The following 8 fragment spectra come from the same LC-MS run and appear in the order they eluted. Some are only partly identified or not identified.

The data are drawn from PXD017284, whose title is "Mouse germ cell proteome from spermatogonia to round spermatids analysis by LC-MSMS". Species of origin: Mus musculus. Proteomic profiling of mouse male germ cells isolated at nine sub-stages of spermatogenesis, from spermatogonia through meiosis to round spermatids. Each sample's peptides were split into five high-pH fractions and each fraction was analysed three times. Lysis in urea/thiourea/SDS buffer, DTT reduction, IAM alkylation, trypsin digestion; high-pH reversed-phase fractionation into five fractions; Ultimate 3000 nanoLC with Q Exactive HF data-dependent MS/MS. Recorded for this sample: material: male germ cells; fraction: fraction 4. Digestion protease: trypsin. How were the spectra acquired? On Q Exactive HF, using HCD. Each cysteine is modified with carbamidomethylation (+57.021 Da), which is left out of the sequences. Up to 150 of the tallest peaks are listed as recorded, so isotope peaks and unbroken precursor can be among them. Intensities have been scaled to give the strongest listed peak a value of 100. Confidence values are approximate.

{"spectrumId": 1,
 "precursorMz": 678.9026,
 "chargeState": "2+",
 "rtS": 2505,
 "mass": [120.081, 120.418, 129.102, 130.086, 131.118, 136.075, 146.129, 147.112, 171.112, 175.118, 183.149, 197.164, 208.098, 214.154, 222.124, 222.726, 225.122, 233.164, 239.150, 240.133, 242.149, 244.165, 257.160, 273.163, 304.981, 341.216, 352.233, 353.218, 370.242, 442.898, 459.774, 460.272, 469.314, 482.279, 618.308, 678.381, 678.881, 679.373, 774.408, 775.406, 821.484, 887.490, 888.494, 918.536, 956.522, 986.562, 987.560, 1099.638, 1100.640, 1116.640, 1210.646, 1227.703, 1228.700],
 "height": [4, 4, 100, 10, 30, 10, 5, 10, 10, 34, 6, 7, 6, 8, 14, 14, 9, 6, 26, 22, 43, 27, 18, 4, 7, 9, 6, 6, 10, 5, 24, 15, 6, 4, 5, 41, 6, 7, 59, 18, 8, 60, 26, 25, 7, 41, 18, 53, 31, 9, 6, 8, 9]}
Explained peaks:
int(IG): 171.11
y1: 175.12
int(QL-CO): 214.15
b2-H2O: 239.15
b2-NH3: 240.13
int(QL): 242.15
b2: 257.16
int(QLV): 341.22
b3-H2O: 352.23
b3-NH3: 353.22
b3: 370.24
b4: 469.31
b9-H2O²⁺: 482.28
y7: 774.41
y7 isotope: 775.41
y8: 887.49
y8 isotope: 888.49
y9: 986.56
y9 isotope: 987.56
y10: 1099.64
y10 isotope: 1100.64
y11: 1227.70
y11 isotope: 1228.70
First choice: KQLVIGVNEVTR as its M+1 isotope
Confidence: 0.99
Not ruled out: none

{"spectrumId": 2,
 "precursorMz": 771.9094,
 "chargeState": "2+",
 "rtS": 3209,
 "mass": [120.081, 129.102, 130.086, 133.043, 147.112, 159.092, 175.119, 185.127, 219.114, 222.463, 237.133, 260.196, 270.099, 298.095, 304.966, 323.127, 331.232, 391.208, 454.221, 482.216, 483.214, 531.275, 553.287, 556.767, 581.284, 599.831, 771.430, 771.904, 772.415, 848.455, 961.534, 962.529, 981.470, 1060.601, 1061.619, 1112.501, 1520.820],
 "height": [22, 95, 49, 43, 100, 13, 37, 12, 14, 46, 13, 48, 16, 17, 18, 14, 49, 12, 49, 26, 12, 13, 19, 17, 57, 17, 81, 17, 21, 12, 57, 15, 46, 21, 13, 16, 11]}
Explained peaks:
y1-H2O: 129.10
y1-NH3: 130.09
Imm-C(cam): 133.04
y1: 147.11
b2: 185.13
int(HV): 237.13
y2: 260.20
int(CH-CO): 270.10
int(CH): 298.10
y3: 331.23
a4: 454.22
b4: 482.22
a5: 553.29
b10²⁺: 556.77
b5: 581.28
y8: 848.46
y9: 961.53
y9 isotope: 962.53
b9: 981.47
y10: 1060.60
First choice: LACHVLTGEMVAIK as its M+1 isotope
Confidence: 0.99
Not ruled out: none

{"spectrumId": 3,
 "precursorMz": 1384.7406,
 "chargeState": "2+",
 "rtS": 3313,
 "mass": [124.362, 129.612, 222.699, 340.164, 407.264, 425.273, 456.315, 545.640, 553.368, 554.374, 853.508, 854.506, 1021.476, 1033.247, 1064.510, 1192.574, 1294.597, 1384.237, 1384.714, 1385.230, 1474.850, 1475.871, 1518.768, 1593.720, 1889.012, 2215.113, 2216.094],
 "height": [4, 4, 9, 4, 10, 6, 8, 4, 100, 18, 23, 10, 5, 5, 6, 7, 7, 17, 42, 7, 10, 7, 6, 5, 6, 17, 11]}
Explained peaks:
int(VPPL): 407.26
y4: 456.32
y5: 553.37
y5 isotope: 554.37
b10: 1064.51
b11: 1192.57
parent²⁺: 1384.24
y14: 1474.85
b14: 1518.77
b21: 2215.11
First choice: KLSSAEETAFQTPKPSQTPSVPPLVK as its M+1 isotope
Confidence: 0.60
Not ruled out: none

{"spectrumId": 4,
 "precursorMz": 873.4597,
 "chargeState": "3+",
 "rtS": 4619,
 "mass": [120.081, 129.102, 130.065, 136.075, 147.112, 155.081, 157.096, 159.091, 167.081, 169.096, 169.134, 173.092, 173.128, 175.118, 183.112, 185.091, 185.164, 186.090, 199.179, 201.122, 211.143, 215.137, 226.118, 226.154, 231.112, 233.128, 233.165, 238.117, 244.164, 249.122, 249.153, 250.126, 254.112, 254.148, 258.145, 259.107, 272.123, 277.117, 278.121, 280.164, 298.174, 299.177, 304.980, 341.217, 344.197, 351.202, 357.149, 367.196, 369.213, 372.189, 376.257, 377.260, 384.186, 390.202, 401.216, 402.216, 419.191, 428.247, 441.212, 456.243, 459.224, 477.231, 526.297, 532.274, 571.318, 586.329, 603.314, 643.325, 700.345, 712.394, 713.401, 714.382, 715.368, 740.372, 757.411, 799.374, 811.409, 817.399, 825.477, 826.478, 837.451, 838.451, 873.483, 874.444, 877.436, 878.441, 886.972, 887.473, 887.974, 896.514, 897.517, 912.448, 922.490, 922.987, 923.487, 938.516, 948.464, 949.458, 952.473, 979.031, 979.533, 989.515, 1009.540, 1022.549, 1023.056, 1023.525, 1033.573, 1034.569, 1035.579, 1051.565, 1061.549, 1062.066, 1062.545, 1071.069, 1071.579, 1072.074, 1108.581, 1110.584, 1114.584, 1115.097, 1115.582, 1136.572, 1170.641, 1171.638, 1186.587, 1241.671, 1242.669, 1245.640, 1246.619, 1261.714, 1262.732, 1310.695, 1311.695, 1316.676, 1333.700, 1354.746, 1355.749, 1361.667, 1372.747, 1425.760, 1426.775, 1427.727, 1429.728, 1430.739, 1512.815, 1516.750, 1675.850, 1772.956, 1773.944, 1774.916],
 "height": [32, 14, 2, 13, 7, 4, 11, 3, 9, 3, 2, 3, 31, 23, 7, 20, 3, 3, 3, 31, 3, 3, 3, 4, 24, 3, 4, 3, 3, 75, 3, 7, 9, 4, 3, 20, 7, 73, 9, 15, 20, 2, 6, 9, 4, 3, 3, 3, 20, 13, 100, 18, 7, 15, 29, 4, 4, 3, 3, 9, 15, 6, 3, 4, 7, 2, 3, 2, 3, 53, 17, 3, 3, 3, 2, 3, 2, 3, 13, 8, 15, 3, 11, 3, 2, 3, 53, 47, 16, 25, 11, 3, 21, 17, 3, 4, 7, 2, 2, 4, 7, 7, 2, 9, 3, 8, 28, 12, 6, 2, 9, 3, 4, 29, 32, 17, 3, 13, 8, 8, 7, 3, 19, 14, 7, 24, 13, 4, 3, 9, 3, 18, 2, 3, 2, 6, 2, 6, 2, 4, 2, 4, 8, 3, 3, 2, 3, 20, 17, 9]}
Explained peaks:
Imm-F: 120.08
Imm-Y: 136.08
int(SP-CO): 157.10
int(SP-H2O): 167.08
int(AP): 169.10
int(LS-CO): 173.13
y1: 175.12
int(LS-H2O): 183.11
int(SP): 185.09
int(LS): 201.12
int(LP): 211.14
int(TI): 215.14
a2: 249.12
a2 isotope: 250.13
int(SPS-H2O): 254.11
b2-H2O: 259.11
int(SPS): 272.12
b2: 277.12
b2 isotope: 278.12
int(LSP-H2O): 280.16
int(LSP): 298.17
int(LSP) isotope: 299.18
int(PSLA): 369.21
b3-H2O: 372.19
y3-NH3: 384.19
b3: 390.20
y3: 401.22
y3 isotope: 402.22
int(APYS): 419.19
b4-H2O: 459.22
b4: 477.23
int(PYSAI): 532.27
int(PYSAIA): 603.31
y6: 712.39
y6 isotope: 713.40
y7: 825.48
y7 isotope: 826.48
y16²⁺: 886.97
y16²⁺ isotope: 887.47
y16²⁺ 2nd isotope: 887.97
y8: 896.51
y8 isotope: 897.52
y17²⁺: 922.49
y17²⁺ isotope: 922.99
y17²⁺ 2nd isotope: 923.49
y18²⁺: 979.03
y18²⁺ isotope: 979.53
y19²⁺: 1022.55
y19²⁺ isotope: 1023.06
y9: 1033.57
y9 isotope: 1034.57
y9 2nd isotope: 1035.58
y20-H2O²⁺: 1062.07
y20²⁺: 1071.07
y20²⁺ isotope: 1071.58
y20²⁺ 2nd isotope: 1072.07
y21²⁺: 1114.58
y10: 1170.64
y10 isotope: 1171.64
y11: 1241.67
y11 isotope: 1242.67
y12: 1354.75
y12 isotope: 1355.75
b14-H2O: 1429.73
b14-H2O isotope: 1430.74
y14: 1512.82
First choice: EFLSPSLAPYSAIAHHALPTIPER as its M+1 isotope
Confidence: 0.99
Not ruled out: none

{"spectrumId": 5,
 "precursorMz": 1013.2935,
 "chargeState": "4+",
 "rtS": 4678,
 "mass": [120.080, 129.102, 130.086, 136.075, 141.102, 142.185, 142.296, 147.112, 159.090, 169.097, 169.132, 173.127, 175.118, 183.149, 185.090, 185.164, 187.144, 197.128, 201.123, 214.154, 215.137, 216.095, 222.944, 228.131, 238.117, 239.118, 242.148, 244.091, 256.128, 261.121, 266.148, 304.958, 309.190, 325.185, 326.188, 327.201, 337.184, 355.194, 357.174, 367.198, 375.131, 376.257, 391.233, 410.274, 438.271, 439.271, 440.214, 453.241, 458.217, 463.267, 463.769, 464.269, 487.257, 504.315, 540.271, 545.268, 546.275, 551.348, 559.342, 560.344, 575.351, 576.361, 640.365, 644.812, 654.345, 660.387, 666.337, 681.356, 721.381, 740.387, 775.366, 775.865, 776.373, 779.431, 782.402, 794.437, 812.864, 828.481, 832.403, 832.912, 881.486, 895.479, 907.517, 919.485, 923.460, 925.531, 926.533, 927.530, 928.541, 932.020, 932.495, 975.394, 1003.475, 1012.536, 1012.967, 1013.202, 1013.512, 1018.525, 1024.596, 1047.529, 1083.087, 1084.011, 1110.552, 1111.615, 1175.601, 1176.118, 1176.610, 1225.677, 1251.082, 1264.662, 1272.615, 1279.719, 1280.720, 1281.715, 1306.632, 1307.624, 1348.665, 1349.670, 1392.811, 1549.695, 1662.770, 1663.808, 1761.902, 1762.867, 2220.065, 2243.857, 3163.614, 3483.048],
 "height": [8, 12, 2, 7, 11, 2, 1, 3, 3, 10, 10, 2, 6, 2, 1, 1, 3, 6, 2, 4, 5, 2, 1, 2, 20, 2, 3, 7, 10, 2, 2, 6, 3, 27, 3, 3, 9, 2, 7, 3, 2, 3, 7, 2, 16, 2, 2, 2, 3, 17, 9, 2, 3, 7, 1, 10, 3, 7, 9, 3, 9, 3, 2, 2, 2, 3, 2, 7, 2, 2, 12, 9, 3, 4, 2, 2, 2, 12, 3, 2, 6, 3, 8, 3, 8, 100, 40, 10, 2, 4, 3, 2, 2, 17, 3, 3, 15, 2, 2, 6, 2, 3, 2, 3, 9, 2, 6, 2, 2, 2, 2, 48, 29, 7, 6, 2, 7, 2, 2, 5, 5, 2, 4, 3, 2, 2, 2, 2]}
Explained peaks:
y1-H2O: 129.10
y1-NH3: 130.09
Imm-Y: 136.08
int(PA-CO): 141.10
y1: 147.11
int(PA): 169.10
int(PV-CO): 169.13
int(VT-CO): 173.13
int(TI-CO): 187.14
int(PV): 197.13
int(VT): 201.12
int(QI-CO): 214.15
int(TI): 215.14
int(SQ): 216.10
int(VQ): 228.13
int(PAS-H2O): 238.12
int(PAS-H2O) isotope: 239.12
int(QI): 242.15
int(NE): 244.09
int(PAS): 256.13
int(PPA): 266.15
int(QPV): 325.19
int(QPV) isotope: 326.19
int(PASV): 355.19
int(NEI): 357.17
int(PPAT): 367.20
int(MNE): 375.13
b3: 391.23
int(PVQI): 438.27
int(PVQI) isotope: 439.27
int(DQPV): 440.21
int(QPVQ): 453.24
y9²⁺: 463.27
y9²⁺ isotope: 463.77
y9²⁺ 2nd isotope: 464.27
b4: 504.32
y5: 559.34
y5 isotope: 560.34
b5: 575.35
y13²⁺: 640.37
b11-H2O²⁺: 644.81
y6: 660.39
b13²⁺: 775.37
b13²⁺ isotope: 775.87
b13²⁺ 2nd isotope: 776.37
y8: 828.48
y9-H2O: 907.52
b8: 919.49
b16-NH3²⁺: 923.46
y9: 925.53
y9 isotope: 926.53
y9 2nd isotope: 927.53
y9 3rd isotope: 928.54
y10: 1024.60
b9: 1047.53
y11: 1111.62
b10: 1175.60
b10 isotope: 1176.61
y13: 1279.72
y13 isotope: 1280.72
y13 2nd isotope: 1281.72
b11: 1306.63
b11 isotope: 1307.62
y14: 1392.81
First choice: KYVLASQEQQMNEIVTIDQPVQIIPASVPPATPTTIK as its M+2 isotope
Confidence: 0.50
Not ruled out: KYVLASQEQQMN(+0.98)EIVTIDQPVQIIPASVPPATPTTIK as its M+1 isotope [0.45]
The extra dalton could be deamidation or an isotope peak.

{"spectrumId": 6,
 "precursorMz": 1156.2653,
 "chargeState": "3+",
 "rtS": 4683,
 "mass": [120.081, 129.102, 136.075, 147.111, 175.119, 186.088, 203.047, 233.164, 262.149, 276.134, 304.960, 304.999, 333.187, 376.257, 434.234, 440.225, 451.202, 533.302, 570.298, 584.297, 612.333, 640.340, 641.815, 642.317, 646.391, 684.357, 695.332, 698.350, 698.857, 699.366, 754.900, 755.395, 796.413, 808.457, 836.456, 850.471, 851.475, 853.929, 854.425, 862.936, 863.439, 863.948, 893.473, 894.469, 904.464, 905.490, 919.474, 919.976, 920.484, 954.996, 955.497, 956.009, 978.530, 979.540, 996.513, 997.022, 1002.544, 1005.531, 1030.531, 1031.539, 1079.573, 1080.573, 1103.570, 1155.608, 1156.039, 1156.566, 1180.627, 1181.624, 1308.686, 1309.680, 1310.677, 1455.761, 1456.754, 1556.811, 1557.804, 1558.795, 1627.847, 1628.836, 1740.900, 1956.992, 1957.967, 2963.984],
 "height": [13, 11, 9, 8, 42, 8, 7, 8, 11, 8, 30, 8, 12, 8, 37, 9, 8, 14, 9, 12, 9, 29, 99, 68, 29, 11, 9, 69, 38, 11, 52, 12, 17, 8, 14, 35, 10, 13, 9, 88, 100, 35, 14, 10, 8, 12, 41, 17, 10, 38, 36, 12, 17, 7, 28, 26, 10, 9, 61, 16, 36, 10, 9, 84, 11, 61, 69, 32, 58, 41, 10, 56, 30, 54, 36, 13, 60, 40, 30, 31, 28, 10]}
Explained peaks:
Imm-F: 120.08
y1: 175.12
int(QG): 186.09
y2: 262.15
int(FQ): 276.13
y3: 333.19
y4: 434.23
b4: 440.23
y5: 533.30
b11²⁺: 584.30
b6: 640.34
b12²⁺: 641.82
b12²⁺ isotope: 642.32
y6: 646.39
b13²⁺: 698.35
b13²⁺ isotope: 698.86
b14²⁺: 754.90
b14²⁺ isotope: 755.40
b15-H2O²⁺: 796.41
b8: 836.46
y8: 850.47
y8 isotope: 851.48
b16-H2O²⁺: 853.93
b16-H2O²⁺ isotope: 854.43
b16²⁺: 862.94
b16²⁺ isotope: 863.44
b16²⁺ 2nd isotope: 863.95
b9: 893.47
b9 isotope: 894.47
b17²⁺: 919.47
b17²⁺ isotope: 919.98
b17²⁺ 2nd isotope: 920.48
b18²⁺: 955.00
b18²⁺ isotope: 955.50
y9: 978.53
y9 isotope: 979.54
b19-H2O²⁺: 996.51
b19-H2O²⁺ isotope: 997.02
a10: 1002.54
b19²⁺: 1005.53
b10: 1030.53
b10 isotope: 1031.54
y10: 1079.57
y10 isotope: 1080.57
y31³⁺: 1103.57
y11: 1180.63
y11 isotope: 1181.62
y12: 1308.69
y12 isotope: 1309.68
y12 2nd isotope: 1310.68
y13: 1455.76
y13 isotope: 1456.75
y14: 1556.81
y14 isotope: 1557.80
y14 2nd isotope: 1558.80
y15: 1627.85
y15 isotope: 1628.84
y16: 1740.90
y18: 1956.99
First choice: RGPESLPVGHHDIITDIATFQTTQGFIVTASR as its M+2 isotope
Confidence: 0.99
Not ruled out: none

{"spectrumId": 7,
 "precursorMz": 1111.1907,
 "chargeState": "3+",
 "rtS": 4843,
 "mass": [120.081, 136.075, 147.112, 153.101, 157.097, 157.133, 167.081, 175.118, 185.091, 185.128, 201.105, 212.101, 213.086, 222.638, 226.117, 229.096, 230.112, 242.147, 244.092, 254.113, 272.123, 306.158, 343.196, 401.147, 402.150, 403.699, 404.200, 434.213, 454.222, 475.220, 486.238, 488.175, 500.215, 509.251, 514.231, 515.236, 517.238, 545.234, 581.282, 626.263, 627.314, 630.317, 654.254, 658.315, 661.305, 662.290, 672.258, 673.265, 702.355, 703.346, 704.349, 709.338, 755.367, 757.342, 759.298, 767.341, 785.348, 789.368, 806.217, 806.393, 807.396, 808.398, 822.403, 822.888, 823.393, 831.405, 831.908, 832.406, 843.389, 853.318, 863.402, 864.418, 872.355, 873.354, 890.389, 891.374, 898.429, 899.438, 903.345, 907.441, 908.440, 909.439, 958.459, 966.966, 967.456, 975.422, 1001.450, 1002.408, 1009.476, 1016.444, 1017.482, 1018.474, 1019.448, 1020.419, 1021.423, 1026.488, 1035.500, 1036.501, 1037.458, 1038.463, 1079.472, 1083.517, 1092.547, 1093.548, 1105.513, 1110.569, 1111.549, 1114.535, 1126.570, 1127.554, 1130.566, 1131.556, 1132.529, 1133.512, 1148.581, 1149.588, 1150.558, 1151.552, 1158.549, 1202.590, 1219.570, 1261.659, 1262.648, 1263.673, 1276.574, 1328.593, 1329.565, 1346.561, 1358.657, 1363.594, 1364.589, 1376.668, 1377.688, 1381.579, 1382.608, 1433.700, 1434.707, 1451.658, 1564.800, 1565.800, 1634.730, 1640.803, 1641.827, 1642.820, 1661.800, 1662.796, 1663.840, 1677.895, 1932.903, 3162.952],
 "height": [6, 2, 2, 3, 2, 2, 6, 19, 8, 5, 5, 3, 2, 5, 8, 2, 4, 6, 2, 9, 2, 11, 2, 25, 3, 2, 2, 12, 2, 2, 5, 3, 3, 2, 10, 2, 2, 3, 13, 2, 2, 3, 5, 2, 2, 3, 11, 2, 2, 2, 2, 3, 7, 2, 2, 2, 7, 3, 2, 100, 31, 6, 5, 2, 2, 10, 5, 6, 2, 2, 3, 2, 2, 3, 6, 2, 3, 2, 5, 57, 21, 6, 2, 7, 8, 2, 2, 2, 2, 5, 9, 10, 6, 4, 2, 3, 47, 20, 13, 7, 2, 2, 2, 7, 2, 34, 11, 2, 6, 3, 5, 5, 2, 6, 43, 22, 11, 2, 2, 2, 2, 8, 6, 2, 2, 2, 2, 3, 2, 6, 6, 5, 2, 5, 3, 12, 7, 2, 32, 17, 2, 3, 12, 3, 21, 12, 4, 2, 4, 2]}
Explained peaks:
Imm-F: 120.08
int(SP-CO): 157.10
a2: 157.13
int(SP-H2O): 167.08
y1: 175.12
int(SP): 185.09
b2: 185.13
int(QT-H2O): 212.10
int(PQ): 226.12
int(QT): 230.11
int(LQ): 242.15
int(EN): 244.09
int(SSP-H2O): 254.11
int(SSP): 272.12
y2: 306.16
int(LQT): 343.20
int(PMGD): 401.15
int(PMGD) isotope: 402.15
y6²⁺: 403.70
y6²⁺ isotope: 404.20
y3: 434.21
y7²⁺: 454.22
y8-H2O²⁺: 509.25
int(PMGDI): 514.23
int(PMGDI) isotope: 515.24
y4: 581.28
int(PMGDIL): 627.31
b7: 662.29
y5: 709.34
y6-NH3: 789.37
y6: 806.39
y6 isotope: 807.40
y6 2nd isotope: 808.40
y14-H2O²⁺: 822.40
y14-NH3²⁺: 822.89
y14-NH3²⁺ isotope: 823.39
y14²⁺: 831.41
y14²⁺ isotope: 831.91
y14²⁺ 2nd isotope: 832.41
b9-NH3: 873.35
b9: 890.39
y7: 907.44
y7 isotope: 908.44
y7 2nd isotope: 909.44
y18-H2O²⁺: 1009.48
y8-H2O: 1017.48
y18²⁺: 1018.47
b10-H2O: 1019.45
b10-NH3: 1020.42
b10-NH3 isotope: 1021.42
y8: 1035.50
y8 isotope: 1036.50
b10: 1037.46
b10 isotope: 1038.46
y9-H2O: 1130.57
b11-H2O: 1132.53
b11-NH3: 1133.51
y9: 1148.58
y9 isotope: 1149.59
y10: 1261.66
b13-H2O: 1276.57
b14-H2O: 1363.59
b14-H2O isotope: 1364.59
y12: 1433.70
y12 isotope: 1434.71
y14: 1661.80
y14 isotope: 1662.80
First choice: IASSSSENNFLSGSP(+15.99)SSPMGDILQTPQFQMR as its M+2 isotope
Confidence: 0.85
Not ruled out: none

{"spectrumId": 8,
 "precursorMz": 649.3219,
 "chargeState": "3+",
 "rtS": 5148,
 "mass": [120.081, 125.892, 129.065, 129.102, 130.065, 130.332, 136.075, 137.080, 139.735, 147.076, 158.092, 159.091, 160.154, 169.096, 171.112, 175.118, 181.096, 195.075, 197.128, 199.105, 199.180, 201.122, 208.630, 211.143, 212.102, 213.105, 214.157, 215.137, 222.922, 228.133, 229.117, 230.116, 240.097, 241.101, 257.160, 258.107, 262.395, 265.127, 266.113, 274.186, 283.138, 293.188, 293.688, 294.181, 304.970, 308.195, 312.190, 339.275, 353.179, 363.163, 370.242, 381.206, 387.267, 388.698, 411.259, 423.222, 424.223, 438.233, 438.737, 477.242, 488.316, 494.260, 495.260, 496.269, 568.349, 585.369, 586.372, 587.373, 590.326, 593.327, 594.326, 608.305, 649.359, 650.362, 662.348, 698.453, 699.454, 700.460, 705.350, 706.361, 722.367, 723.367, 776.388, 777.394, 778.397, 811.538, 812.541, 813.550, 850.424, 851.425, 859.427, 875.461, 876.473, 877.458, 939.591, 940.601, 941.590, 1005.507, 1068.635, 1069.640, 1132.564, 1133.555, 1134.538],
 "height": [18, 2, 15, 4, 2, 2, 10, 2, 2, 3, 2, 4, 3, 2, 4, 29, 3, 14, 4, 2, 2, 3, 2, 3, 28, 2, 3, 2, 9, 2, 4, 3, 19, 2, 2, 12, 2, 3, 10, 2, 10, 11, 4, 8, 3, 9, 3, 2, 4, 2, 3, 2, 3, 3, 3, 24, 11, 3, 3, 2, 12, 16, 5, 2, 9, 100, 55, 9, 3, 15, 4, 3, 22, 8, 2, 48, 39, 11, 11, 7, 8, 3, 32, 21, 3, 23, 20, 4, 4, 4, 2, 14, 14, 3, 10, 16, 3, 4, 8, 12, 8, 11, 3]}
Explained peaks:
Imm-F: 120.08
y1-NH3: 158.09
y1: 175.12
a2: 201.12
b2: 229.12
y6²⁺: 388.70
y7²⁺: 438.23
y7²⁺ isotope: 438.74
y6: 776.39
y6 isotope: 777.39
y6 2nd isotope: 778.40
y14-H2O²⁺: 850.42
y14²⁺: 859.43
y7: 875.46
First choice: IDELFHSTQVSEQKQ(+0.98)R
Confidence: 0.20
Not ruled out: IDELFHSTQVSEQ(+0.98)KQR [0.10]
The peaks do not settle the modification site.